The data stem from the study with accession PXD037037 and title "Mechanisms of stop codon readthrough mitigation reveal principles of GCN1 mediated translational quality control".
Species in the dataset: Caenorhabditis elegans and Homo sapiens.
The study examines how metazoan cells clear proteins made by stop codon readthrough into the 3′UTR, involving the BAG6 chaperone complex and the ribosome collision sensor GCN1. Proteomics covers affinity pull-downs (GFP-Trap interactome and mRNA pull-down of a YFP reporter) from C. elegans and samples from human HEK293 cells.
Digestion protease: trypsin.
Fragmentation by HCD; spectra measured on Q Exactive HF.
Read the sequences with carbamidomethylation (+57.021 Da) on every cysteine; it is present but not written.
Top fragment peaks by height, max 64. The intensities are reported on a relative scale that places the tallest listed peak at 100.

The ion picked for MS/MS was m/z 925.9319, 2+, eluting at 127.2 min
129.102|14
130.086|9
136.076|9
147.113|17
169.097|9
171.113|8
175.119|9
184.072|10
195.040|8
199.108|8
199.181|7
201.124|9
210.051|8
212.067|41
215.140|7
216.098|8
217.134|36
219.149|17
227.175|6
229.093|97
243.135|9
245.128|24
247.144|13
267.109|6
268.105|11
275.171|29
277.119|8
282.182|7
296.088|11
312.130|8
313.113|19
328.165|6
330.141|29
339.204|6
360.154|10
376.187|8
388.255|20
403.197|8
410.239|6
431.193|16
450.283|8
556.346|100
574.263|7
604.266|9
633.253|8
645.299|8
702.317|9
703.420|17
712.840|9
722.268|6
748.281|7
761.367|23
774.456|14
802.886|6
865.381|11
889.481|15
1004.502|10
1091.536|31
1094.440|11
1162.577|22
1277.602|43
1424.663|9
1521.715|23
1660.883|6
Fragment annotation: {"147.113": "y(1)", "275.171": "y(3)", "388.255": "y(4)", "556.346": "y(6)", "703.420": "y(7)", "774.456": "y(8)", "889.481": "y(9)", "1004.502": "y(10)", "1091.536": "y(11)", "1162.577": "y(12)", "1277.602": "y(13)", "1424.663": "y(14)", "712.840": "y(14)++", "1521.715": "y(15)", "761.367": "y(15)++", "229.093": "b(2)", "330.141": "b(3)", "574.263": "b(5)", "129.102": "y(1)-H2O", "130.086": "y(1)-NH3", "201.124": "y(2)-NH3", "802.886": "y(16)-H2O++", "212.067": "b(2)-NH3", "312.130": "b(3)-H2O", "313.113": "b(3)-NH3", "169.097": "internal-PA", "171.113": "internal-LG", "199.108": "internal-TP", "216.098": "internal-NT", "217.134": "internal-PF-CO", "245.128": "internal-PF", "282.182": "internal-PAL", "339.204": "internal-PALG", "360.154": "internal-PFN[+0.9840]", "410.239": "internal-PALGA", "431.193": "internal-PFN[+0.9840]A", "633.253": "internal-PFN[+0.9840]ASD"}
Ranked matches: {"NNTPFN[+0.9840]ASDDAFPALGAK": "99%"}
PTMs: deamidation on N6
Chemical formula: C81H119N21O29
Calculated monoisotopic mass: 1849.8483 Da
Mass error: +0.5 ppm
Explained intensity: 76%
Bond coverage: 14 of 17
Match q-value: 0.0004
From protein: Hyaluronan/mRNA-binding protein domain-containing protein (vig-1, H2KYR1)
Protein positions: 361-378
Taxon: Caenorhabditis elegans
Precursor neutral mass: 1849.849 Da